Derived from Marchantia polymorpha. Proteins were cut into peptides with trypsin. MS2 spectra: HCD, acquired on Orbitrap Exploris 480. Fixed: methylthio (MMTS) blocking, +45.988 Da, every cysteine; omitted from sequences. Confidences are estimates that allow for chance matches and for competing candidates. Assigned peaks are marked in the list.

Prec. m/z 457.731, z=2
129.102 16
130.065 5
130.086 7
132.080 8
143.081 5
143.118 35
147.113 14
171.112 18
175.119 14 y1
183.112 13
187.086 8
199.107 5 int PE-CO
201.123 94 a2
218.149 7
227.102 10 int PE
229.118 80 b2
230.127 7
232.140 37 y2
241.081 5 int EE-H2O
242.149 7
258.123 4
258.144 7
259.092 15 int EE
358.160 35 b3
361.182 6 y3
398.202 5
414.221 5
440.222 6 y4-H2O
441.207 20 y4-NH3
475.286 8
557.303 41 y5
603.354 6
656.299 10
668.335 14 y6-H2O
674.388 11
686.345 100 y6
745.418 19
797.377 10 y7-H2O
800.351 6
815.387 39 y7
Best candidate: VEEVPEGR (prob. 0.99)
Calculated monoisotopic mass: 913.4505 Da | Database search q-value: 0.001 | Precursor neutral mass: 913.447 Da